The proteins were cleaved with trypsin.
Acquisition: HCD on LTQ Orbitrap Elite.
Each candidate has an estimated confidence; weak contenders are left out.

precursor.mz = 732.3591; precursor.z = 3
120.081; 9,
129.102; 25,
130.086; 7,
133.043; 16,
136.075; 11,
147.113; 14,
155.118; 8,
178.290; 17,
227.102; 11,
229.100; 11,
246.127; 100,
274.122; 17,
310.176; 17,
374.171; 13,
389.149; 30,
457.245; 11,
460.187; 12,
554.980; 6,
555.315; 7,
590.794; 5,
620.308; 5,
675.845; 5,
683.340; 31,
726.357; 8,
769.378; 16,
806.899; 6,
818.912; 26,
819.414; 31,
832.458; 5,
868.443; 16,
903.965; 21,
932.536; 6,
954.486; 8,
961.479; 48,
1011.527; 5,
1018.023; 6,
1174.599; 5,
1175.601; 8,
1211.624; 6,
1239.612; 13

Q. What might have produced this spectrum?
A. C(+57.02)LDAVVSTRHEMLPEFYK
Assignment confidence: 99%

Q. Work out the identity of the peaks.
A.
ion	m/z
immonium F	120.081
y1-H2O	129.102
y1-NH3	130.086
a1	133.043
immonium Y	136.075
y1	147.113
int. PE	227.102
a2	246.127
b2	274.122
y2	310.176
int. PEF	374.171
b3	389.149
y3	457.245
b4	460.187
y5	683.340
prec-H2O+++	726.357
y12++	769.378
y13++	818.912
y13++ isotope	819.414
y14++	868.443
y15++	903.965
y16++	961.479
y17++	1018.023

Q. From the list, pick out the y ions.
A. y1, y2, y3, y5, y12, y13, y14, y15, y16 and y17.